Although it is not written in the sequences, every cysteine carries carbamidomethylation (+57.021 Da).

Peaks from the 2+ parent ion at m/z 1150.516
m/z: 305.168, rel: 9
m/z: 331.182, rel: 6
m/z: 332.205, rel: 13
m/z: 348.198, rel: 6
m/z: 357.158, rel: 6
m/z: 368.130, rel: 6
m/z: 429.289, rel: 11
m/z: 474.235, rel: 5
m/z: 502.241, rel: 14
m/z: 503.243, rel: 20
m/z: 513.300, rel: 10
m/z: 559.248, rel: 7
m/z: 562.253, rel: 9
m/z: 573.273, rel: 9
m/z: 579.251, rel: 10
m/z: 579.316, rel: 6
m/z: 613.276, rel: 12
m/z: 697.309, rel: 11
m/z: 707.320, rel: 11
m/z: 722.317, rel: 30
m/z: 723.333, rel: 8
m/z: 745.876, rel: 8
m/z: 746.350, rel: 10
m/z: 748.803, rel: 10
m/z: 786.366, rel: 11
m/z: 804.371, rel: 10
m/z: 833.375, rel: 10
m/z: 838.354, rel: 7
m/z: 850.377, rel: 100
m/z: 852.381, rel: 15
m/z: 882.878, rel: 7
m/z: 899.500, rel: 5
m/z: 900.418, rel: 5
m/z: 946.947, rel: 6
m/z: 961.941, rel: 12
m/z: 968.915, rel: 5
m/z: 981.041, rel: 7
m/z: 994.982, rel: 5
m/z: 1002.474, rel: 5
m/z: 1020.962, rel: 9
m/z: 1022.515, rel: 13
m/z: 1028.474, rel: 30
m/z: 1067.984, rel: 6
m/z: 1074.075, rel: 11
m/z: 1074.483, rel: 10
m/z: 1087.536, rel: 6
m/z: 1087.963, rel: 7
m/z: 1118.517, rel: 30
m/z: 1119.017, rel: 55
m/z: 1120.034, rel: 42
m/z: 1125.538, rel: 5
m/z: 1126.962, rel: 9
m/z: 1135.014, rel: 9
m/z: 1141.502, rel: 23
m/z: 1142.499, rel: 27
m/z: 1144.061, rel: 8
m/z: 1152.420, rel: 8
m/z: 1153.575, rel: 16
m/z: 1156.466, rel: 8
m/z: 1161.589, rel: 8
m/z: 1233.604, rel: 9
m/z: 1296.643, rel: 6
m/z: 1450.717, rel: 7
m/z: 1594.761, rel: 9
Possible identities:
- M[Oxidation]PSAVGYQPTLATEMGAM[Oxidation]QER 90%
PTMs: oxidation on M1 and oxidation on M18; Chemical formula: C95H154N26O34S3; Calculated monoisotopic mass: 2299.0283 Da; Matched intensity: 40%; Backbone bonds with an ion: 8 of 20; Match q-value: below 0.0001; Residues whose order the peaks leave open: M1-P2, S3-V5, P9-E14, G16-A17, M18-R21
Assigned peaks: 579.251 (y4); 707.320 (y6); 838.354 (y7); 1028.474 (y19++); 502.241 (b5); 559.248 (b6); 722.317 (b7); 850.377 (b8); 1067.984 (y20-H2O++); 474.235 (a5); 1118.517 (precursor-CH4SO++); 1141.502 (precursor-H2O++); 1119.017 (precursor-CH4SO++ iso1)

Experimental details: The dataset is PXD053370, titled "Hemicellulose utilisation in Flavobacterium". Organism of origin: Flavobacterium sp. F52. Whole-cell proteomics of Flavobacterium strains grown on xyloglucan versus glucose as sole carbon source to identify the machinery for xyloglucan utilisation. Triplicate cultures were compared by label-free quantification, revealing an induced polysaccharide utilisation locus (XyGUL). Experimental condition: material: whole cells; medium: minimal A medium with glucose. The enzyme used for digestion was trypsin. Spectra were acquired on Orbitrap Fusion.